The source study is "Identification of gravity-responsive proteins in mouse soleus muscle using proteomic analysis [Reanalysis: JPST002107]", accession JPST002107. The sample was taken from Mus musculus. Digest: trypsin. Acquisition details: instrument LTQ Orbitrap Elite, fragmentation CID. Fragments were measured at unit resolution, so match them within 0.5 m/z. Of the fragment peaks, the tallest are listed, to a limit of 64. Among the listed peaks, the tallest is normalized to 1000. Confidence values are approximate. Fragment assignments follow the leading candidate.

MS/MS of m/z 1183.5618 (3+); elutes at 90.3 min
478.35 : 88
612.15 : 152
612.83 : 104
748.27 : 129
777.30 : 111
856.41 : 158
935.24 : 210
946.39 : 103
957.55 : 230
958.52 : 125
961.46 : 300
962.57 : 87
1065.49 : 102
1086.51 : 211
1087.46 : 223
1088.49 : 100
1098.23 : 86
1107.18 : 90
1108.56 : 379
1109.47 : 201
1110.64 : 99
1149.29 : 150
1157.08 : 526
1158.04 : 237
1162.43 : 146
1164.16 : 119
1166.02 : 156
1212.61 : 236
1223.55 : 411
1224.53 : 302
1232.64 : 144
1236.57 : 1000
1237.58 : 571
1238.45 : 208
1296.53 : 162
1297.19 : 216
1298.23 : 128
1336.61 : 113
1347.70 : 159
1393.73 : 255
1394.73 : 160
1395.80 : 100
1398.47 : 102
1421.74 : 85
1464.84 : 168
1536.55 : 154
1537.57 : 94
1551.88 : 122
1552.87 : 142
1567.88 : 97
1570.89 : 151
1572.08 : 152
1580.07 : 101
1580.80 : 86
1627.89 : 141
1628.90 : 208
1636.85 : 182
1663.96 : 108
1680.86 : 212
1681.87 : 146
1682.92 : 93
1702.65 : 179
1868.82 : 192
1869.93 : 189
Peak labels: {"478.35": "y4+", "856.41": "y7+ +TYN", "957.55": "y8+ +T", "1086.51": "y9+ +E", "1223.55": "y10+ +H", "1336.61": "y11+ +I", "1393.73": "y12+ +G", "1464.84": "y13+ +A", "1551.88": "y14+ +S", "1065.49": "y19++", "1157.08": "y21++ +PS", "961.46": "b7+", "1236.57": "b9+ +FQ", "1567.88": "b12+ +PSF", "1107.18": "b19++", "1296.53": "b22++ +IHE", "1536.55": "b26++", "1580.07": "b27++ +S", "1098.23": "b19-H2O++", "1570.89": "b27-H2O++", "935.24": "y17++ or b15++", "1108.56": "b8+ or y20++", "1680.86": "y15+ or b13+", "1868.82": "y17+ or b15+", "958.52": "y8+ iso1", "962.57": "b7+ iso1", "1224.53": "y10+ iso1", "1237.58": "b9+ iso1", "1394.73": "y12+ iso1", "1552.87": "y14+ iso1"}
Plausible peptides:
* [Carbamidomethyl]-FRC[Carbamidomethyl]PETLFQPSFIGMESAGIHETTYNSIMK (prob. 60%)
* FRC[Carbamidomethyl]PE[Carbamidomethyl]TLFQPSFIGMESAGIHETTYNSIMK (prob. 10%)